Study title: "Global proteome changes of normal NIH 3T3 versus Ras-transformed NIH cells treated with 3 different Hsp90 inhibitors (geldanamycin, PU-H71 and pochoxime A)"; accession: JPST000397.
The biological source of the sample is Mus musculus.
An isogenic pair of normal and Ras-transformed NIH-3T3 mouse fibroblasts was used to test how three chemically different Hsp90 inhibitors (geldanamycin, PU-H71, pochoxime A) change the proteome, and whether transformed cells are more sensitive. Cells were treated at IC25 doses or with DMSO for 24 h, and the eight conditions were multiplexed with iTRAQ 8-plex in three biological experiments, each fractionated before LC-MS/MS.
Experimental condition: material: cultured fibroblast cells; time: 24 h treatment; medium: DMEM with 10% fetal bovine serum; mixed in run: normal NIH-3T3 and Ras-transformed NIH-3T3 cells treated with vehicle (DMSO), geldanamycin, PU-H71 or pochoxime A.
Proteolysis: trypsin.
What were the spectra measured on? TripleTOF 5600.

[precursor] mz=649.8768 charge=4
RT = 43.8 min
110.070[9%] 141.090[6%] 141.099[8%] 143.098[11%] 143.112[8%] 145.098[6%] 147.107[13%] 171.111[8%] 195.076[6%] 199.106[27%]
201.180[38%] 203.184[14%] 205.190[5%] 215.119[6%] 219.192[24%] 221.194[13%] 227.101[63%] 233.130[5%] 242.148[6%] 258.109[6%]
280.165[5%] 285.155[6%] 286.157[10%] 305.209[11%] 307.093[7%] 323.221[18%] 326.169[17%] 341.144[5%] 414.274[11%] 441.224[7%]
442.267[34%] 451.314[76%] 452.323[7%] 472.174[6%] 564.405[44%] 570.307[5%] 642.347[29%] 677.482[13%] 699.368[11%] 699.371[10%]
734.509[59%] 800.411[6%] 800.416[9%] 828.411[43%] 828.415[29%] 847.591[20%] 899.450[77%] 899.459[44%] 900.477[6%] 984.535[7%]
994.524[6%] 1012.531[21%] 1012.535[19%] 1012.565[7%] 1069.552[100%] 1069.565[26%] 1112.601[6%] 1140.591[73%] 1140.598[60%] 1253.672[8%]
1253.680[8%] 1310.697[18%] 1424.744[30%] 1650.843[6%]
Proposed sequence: [iTRAQ8plex]-HEAGEALGAIGNPEVLGLLK[iTRAQ8plex] (very strong)
Mods: an iTRAQ 8-plex tag on the N-terminus and an iTRAQ 8-plex tag on K20
Matched intensity: 64%
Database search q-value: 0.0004
Protein match: Deoxyhypusine hydroxylase (Dohh, Q99LN9)
Measured neutral mass: 2595.478 Da
Order not fixed by the main ion series: P13-E14
Marked peaks: 110.070 is imm(H); 171.111 is LG internal; 199.106 is PE-CO internal; 227.101 is PE internal; 242.148 is ALG internal; 258.109 is EAG internal; 285.155 is IGN internal; 286.157 is b2²⁺; 326.169 is PEV internal; 341.144 is NPE internal; 414.274 is a1; 441.224 is b6-H2O²⁺; 442.267 is b1; 451.314 is y1; 564.405 is y2; 642.347 is b3; 677.482 is y3; 699.371 is b4; 734.509 is y4; 800.416 is a5; 828.415 is b5; 847.591 is y5; 899.450 is b6; 984.535 is a7; 994.524 is b7-H2O; 1012.535 is b7; 1069.552 is b8; 1112.601 is a9; 1140.598 is b9; 1253.680 is b10; 1310.697 is b11; 1424.744 is b12; 1650.843 is b14